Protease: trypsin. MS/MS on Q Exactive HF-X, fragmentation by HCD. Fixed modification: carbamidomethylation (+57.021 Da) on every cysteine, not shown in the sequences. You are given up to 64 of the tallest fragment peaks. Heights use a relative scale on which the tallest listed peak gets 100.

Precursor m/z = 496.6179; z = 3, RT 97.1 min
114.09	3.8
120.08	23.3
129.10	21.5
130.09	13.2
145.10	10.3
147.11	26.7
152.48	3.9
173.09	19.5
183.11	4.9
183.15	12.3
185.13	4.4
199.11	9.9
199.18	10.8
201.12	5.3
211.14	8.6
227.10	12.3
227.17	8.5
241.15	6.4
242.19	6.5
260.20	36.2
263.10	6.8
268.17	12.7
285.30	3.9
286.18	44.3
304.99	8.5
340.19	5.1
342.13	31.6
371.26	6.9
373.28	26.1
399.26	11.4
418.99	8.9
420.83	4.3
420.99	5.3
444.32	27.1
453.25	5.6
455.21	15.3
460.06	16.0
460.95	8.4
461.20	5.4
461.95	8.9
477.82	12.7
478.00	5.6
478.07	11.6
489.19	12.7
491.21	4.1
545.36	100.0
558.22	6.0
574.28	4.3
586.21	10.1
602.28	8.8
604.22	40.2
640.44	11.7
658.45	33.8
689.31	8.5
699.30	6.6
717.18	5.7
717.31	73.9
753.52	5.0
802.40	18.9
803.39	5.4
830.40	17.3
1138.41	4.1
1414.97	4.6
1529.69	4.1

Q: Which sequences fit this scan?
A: LPEDFDLLTAILK (firm, 99%)

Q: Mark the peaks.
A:
545.36 → y5+
717.31 → b6+
286.18 → int. LTA
604.22 → int. PEDFD
260.20 → y2+
658.45 → y6+
342.13 → int. PED
444.32 → y4+
147.11 → y1+
373.28 → y3+
120.08 → Imm-F
129.10 → y1-H2O+
173.09 → int. TA
802.40 → a7+
830.40 → b7+
455.21 → b4+
130.09 → y1-NH3+
268.17 → int. LTA-H2O
489.19 → int. PEDF
183.15 → a2+
227.10 → int. PE
640.44 → y6-H2O+
399.26 → int. LLTA
199.18 → int. LL-CO
145.10 → int. TA-CO
199.11 → int. PE-CO
602.28 → b5+
211.14 → b2+
689.31 → a6+
227.17 → int. LL
263.10 → int. DF
699.30 → b6-H2O+
242.19 → y2-H2O+
340.19 → b3+
753.52 → y7-H2O+
185.13 → int. AI
574.28 → a5+
491.21 → int. DFDL

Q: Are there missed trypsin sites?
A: None.